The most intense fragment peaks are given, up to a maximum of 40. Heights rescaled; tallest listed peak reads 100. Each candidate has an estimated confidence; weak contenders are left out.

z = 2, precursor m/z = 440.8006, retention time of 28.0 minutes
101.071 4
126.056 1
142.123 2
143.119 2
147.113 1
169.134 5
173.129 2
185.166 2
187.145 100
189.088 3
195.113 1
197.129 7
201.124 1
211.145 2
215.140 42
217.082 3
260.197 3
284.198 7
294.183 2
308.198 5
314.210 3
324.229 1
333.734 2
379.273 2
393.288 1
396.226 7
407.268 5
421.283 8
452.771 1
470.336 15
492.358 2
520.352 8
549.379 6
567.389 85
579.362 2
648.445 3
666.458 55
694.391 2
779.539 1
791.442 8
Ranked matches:
#1 TIVPPILK	99%
Modified residues: none
Mass error: +8.3 ppm
Share of listed intensity explained: 84%
Bonds covered: 6 of 7
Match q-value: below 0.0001
From protein: Cytochrome c nitrite reductase subunit NrfA (nrfA, Q72EF3)
Position in protein: 475-482
Neutral mass: 879.587 Da
Stretches of unproven order: P5-I6
Annotated peaks: a2 at 187.145 | y5 at 567.389 | y6 at 666.458 | b2 at 215.140 | y4 at 470.336 | int PPIL at 421.283 | y5^2+ at 284.198 | b2-18 at 197.129 | int PPI at 308.198 | int IVPP at 407.268 | y2 at 260.197 | b3 at 314.210 | int VPP at 294.183 | y6^2+ at 333.734 | int PI at 211.145 | y1 at 147.113 | int PIL at 324.229 | y7 at 779.539 | int PP at 195.113

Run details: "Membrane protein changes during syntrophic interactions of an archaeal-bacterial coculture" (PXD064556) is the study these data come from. The study's record names Nitratidesulfovibrio vulgaris str. Hildenborough and Methanococcus maripaludis S2. Experimental condition: material: whole cells; medium: CCMA medium, anaerobic, 37 °C; time: stationary phase. The sample was digested using trypsin. Peptides were fragmented with HCD and the spectra were recorded on Orbitrap Exploris 480.